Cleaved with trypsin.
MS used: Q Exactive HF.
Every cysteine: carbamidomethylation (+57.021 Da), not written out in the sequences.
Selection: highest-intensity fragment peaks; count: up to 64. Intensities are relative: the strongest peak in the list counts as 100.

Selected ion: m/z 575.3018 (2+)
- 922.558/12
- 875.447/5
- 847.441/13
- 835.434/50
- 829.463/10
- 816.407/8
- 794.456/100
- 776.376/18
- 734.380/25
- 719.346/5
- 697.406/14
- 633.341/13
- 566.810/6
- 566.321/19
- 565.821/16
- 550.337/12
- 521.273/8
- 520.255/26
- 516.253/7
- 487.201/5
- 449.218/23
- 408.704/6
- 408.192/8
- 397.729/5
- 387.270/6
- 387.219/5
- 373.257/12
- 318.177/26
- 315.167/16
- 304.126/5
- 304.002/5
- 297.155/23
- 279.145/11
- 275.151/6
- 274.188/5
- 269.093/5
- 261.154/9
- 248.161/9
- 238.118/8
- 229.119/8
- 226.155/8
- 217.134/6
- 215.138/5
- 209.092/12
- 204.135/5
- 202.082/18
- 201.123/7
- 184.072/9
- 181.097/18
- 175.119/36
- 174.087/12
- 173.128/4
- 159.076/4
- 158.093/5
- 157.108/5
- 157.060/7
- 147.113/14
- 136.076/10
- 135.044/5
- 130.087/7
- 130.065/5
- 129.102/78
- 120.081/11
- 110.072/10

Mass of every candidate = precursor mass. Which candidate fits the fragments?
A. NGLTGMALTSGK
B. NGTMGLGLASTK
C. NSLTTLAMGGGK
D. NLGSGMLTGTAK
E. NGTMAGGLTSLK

C, which is NSLTTLAMGGGK. Matches among the b and y ions: 2 for A, 2 for B, 10 for C, 1 for D and 1 for E.

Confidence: confident
Matched peaks: 129.102 y1-H2O, 835.434 y9, 318.177 y4, 520.255 y6, 449.218 y5, 297.155 b3-H2O, 202.082 b2, 315.167 b3, 147.113 y1, 633.341 y7, 174.087 a2, 184.072 b2-H2O, 261.154 y3, 130.087 y1-NH3, 204.135 y2